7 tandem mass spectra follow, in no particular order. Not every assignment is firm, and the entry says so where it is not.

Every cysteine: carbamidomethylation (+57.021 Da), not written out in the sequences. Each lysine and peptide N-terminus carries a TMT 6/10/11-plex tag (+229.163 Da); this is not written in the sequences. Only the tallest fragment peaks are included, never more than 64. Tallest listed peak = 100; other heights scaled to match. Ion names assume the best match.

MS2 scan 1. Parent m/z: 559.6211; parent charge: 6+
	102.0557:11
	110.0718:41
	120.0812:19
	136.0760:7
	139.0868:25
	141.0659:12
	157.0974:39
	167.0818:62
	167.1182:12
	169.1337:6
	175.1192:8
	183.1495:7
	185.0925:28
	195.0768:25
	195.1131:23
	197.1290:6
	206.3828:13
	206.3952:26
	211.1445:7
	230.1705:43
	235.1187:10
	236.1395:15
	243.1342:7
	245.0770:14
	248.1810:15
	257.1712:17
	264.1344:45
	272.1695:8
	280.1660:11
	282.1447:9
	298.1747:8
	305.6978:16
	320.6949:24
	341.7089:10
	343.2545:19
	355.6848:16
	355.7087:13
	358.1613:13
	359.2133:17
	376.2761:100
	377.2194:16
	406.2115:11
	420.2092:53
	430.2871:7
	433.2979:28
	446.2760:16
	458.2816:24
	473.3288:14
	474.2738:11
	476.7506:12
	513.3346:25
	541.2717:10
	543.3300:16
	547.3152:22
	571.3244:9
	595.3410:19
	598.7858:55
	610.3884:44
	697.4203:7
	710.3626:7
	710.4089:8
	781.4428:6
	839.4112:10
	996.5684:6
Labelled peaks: no assignments
Top candidate: none found

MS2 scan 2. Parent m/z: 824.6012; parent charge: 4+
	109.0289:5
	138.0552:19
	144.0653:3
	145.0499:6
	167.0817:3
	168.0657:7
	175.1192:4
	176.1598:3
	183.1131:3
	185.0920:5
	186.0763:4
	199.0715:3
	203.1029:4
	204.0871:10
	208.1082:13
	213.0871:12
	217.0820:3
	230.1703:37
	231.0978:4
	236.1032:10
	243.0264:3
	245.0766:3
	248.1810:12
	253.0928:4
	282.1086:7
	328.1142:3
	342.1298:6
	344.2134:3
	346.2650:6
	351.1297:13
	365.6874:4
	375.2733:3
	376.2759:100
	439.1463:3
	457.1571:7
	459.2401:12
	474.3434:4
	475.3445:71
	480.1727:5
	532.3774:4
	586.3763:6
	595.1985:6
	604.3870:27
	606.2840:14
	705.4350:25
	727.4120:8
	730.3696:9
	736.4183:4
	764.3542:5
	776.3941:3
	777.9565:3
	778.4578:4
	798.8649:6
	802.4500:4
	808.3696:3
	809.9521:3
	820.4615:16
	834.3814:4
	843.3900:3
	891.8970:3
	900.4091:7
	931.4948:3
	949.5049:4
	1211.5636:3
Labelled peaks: no assignments
Top candidate: unknown

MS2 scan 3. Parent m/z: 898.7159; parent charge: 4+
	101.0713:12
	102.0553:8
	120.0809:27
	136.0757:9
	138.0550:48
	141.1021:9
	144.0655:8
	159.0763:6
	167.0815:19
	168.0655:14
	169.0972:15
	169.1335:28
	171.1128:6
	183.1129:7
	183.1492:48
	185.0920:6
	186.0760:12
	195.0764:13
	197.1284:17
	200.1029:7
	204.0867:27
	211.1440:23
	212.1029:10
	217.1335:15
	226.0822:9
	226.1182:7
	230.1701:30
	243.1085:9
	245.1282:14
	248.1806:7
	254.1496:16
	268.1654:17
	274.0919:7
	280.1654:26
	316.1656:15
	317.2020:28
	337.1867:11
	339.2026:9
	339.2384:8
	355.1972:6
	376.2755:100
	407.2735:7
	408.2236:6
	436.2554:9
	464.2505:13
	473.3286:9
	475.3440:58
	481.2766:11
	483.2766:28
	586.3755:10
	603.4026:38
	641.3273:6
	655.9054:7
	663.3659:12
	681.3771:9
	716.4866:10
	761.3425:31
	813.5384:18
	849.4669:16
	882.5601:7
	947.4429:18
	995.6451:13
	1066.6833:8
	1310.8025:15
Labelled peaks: no assignments
Top candidate: none found

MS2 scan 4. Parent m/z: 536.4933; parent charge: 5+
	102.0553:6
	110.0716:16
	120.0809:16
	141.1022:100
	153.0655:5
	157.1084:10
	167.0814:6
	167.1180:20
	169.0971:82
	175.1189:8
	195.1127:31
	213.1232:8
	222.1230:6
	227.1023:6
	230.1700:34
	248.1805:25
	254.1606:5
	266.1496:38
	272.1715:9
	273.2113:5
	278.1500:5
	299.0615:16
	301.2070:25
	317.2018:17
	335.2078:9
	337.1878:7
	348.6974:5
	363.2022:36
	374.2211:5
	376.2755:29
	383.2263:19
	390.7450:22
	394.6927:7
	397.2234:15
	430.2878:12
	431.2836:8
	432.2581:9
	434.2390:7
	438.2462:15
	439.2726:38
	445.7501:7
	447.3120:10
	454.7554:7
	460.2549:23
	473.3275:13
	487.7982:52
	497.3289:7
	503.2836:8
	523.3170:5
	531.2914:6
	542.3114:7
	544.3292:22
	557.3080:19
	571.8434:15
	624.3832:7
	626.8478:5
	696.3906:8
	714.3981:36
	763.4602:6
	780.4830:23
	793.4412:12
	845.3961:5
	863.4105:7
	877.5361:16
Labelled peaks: no assignments
Top candidate: no reliable match

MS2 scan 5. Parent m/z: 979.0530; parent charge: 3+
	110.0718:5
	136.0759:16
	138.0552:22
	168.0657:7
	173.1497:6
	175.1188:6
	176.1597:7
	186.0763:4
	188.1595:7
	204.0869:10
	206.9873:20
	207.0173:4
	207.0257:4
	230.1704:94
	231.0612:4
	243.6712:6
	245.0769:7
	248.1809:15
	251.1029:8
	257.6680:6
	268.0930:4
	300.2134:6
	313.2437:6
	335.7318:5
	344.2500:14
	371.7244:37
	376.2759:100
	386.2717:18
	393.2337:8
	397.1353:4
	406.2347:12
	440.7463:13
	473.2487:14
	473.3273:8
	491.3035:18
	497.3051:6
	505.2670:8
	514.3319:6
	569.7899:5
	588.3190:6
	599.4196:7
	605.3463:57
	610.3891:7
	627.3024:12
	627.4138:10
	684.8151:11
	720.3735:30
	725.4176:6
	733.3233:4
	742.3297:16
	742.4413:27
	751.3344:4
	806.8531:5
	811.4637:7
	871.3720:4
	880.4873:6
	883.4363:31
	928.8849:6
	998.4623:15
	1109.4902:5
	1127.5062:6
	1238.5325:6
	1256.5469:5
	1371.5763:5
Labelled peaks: 136.0759 = imm Y | 230.1704 = intact tag | 231.0612 = int. DD | 245.0769 = int. ED | 257.6680 = b(2)^2 | 371.7244 = b(4)^2 | 376.2759 = y(1) | 386.2717 = b(1) | 406.2347 = b(5)-98^2 | 491.3035 = y(2) | 497.3051 = b(2)-17 | 514.3319 = b(2) | 588.3190 = y(3)-17 | 599.4196 = a(3) | 605.3463 = y(3) | 610.3891 = b(3)-17 | 627.4138 = b(3) | 720.3735 = y(4) | 725.4176 = b(4)-17 | 742.4413 = b(4) | 811.4637 = b(5)-98 | 883.4363 = y(5) | 998.4623 = y(6) | 1109.4902 = y(7)-18 | 1127.5062 = y(7) | 1238.5325 = y(8)-18 | 1256.5469 = y(8) | 1371.5763 = y(9)
Top candidate: RQIDS[Phospho]S[Phospho]EEDDDEEDYDNDK (very strong, 99%)
Mods: phosphorylation on S5 and phosphorylation on S6; Molecular formula: C106[13C]8H175N27[15N]2O57P2; Mass error: +0.0 ppm; Order not shown by the fragments: S5-D10

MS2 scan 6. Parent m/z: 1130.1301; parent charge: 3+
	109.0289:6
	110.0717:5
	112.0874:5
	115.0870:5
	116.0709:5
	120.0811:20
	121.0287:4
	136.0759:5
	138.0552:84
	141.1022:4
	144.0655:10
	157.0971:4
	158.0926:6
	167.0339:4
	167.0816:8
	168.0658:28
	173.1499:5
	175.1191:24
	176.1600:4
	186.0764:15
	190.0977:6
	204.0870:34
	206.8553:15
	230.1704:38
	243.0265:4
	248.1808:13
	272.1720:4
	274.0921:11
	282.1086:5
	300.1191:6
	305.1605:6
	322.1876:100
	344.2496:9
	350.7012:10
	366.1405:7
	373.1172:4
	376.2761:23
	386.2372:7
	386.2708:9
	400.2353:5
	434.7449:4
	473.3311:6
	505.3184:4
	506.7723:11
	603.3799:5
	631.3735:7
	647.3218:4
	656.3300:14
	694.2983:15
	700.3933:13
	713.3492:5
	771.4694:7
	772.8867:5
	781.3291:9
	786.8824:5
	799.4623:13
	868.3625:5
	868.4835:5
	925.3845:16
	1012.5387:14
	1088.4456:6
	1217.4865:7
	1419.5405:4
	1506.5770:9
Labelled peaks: no assignments
Top candidate: unknown

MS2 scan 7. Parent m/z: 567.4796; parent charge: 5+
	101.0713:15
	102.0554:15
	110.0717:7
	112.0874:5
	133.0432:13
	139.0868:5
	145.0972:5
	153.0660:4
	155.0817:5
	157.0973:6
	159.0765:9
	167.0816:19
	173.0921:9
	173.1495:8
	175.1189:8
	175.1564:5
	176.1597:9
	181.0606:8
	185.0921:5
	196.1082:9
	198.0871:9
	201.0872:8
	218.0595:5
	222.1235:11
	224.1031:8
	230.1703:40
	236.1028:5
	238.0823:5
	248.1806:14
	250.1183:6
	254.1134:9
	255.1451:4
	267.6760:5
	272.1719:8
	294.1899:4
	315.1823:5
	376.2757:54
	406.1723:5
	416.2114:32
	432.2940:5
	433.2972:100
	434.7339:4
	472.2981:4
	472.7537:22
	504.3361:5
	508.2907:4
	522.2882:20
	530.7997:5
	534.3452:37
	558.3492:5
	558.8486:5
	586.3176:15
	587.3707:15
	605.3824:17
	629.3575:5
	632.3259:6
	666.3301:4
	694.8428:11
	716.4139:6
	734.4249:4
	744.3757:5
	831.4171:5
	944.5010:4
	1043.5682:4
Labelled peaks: no assignments
Top candidate: no confident match

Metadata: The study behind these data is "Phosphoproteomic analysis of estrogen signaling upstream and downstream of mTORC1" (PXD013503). The sample originates from Homo sapiens. The instrument used was Q Exactive.